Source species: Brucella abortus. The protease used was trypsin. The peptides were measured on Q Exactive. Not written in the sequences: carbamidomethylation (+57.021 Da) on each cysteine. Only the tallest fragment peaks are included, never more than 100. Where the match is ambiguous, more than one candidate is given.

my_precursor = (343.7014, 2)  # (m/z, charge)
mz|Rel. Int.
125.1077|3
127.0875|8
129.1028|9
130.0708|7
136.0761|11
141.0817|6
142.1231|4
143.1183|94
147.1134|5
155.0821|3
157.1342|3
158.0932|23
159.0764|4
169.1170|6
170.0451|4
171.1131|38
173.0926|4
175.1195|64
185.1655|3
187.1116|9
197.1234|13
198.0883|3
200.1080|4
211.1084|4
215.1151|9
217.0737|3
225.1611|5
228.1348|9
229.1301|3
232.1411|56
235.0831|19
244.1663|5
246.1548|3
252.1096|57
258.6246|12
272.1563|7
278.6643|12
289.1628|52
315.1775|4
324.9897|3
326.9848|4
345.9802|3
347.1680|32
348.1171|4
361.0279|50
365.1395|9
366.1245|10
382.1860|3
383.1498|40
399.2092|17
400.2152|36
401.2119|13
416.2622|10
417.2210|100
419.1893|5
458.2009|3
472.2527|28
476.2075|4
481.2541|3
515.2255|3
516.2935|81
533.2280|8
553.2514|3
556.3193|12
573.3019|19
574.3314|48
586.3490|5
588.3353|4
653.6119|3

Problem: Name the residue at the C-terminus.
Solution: That is arginine (R).

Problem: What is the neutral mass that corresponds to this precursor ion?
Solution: Mass (neutral) 685.388 Da, computed as (m/z − 1.00728) × 2.

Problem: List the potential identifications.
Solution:
1. GLVQGGR: 0.98

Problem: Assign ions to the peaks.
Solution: 175.1195: y1, 232.1411: y2, 289.1628: y3, 417.2210: y4, 516.2935: y5, 171.1131: b2, 158.0932: y1-NH3, 215.1151: y2-NH3, 399.2092: y4-H2O, 143.1183: a2, 228.1348: internal VQ

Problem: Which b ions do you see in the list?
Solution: b2.

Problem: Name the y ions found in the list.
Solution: y1, y2, y3, y4 and y5.

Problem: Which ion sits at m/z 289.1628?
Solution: Assignment for m/z 289.1628: y3, i.e. the last 3 residues (GGR), charge 1+.